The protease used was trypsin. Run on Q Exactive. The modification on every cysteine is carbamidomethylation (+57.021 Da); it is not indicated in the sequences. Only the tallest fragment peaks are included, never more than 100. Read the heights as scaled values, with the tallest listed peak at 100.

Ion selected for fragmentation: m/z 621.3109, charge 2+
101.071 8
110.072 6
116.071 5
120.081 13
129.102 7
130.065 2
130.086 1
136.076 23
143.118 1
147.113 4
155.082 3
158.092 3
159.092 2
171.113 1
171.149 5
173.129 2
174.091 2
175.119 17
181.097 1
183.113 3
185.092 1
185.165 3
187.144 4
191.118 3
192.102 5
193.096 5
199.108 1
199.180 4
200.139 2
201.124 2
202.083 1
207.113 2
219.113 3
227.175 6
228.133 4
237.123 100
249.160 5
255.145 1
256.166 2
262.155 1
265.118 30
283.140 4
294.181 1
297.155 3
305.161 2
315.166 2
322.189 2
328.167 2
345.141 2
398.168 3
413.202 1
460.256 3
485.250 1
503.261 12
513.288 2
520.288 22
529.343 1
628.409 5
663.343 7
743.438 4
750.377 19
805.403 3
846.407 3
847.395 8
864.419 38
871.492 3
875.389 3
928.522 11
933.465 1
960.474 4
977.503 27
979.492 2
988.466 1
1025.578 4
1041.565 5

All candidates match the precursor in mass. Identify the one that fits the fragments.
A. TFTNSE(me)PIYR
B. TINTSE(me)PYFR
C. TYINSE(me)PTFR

The answer is C.

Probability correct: 90%
Annotation: 237.123 (a2); 864.419 (y7); 265.118 (b2); 977.503 (y8); 136.076 (imm(Y)); 520.288 (y4); 750.377 (y6); 175.119 (y1); 120.081 (imm(F)); 503.261 (y4-NH3); 847.395 (y7-NH3); 663.343 (y5); 960.474 (y8-NH3); 228.133 (internal-IN); 846.407 (y7-H2O); 158.092 (y1-NH3); 297.155 (internal-INS-H2O); 315.166 (internal-INS); 305.161 (y2-NH3); 345.141 (internal-NSE(me)); 322.189 (y2); 200.139 (internal-IN-CO); 171.113 (internal-PT-CO); 202.083 (internal-NS); 181.097 (internal-PT-H2O); 199.108 (internal-PT)